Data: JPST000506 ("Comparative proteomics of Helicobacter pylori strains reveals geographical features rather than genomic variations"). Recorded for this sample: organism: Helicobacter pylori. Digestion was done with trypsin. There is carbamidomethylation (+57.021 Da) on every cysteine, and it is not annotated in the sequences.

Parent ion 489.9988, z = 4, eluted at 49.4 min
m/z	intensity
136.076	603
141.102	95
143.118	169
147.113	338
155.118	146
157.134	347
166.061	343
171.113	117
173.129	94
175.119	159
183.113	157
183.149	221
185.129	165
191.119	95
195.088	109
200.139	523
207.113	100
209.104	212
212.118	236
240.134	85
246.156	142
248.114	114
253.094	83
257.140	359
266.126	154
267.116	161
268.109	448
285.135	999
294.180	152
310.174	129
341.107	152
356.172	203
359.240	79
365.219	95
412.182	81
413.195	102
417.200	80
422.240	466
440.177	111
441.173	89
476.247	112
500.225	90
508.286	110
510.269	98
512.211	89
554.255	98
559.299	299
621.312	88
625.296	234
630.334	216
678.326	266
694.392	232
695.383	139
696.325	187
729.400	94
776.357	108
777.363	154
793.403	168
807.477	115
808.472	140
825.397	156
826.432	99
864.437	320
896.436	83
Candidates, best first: {"FHALTSHDAIAYAHGAFK": "99%"}
Modified residues: none
Molecular formula: C91H129N25O24
Measured neutral mass: 1955.966 Da
Order not shown by the fragments: F1-H2, L4-I10
Fragment annotation:
136.076	603	Imm-Y
141.102	95	unknown
143.118	169	unknown
147.113	338	y(1)+
155.118	146	unknown
157.134	347	unknown
166.061	343	unknown
171.113	117	unknown
173.129	94	unknown
175.119	159	unknown
183.113	157	y(3)++
183.149	221	unknown
185.129	165	unknown
191.119	95	unknown
195.088	109	unknown
200.139	523	unknown
207.113	100	unknown
209.104	212	unknown
212.118	236	unknown
240.134	85	unknown
246.156	142	unknown
248.114	114	unknown
253.094	83	unknown
257.140	359	a(2)+
266.126	154	internal AHG
267.116	161	unknown
268.109	448	unknown
285.135	999	b(2)+
294.180	152	y(2)+
310.174	129	unknown
341.107	152	unknown
356.172	203	b(3)+
359.240	79	unknown
365.219	95	y(3)+
412.182	81	unknown
413.195	102	internal HGAF
417.200	80	unknown
422.240	466	y(4)+
440.177	111	unknown
441.173	89	internal TSHD
476.247	112	unknown
500.225	90	unknown
508.286	110	unknown
510.269	98	unknown
512.211	89	unknown
554.255	98	unknown
559.299	299	y(5)+
621.312	88	unknown
625.296	234	unknown
630.334	216	y(6)+
678.326	266	unknown
694.392	232	unknown
695.383	139	unknown
696.325	187	unknown
729.400	94	unknown
776.357	108	unknown
777.363	154	unknown
793.403	168	y(7)+
807.477	115	unknown
808.472	140	unknown
825.397	156	unknown
826.432	99	unknown
864.437	320	y(8)+
896.436	83	unknown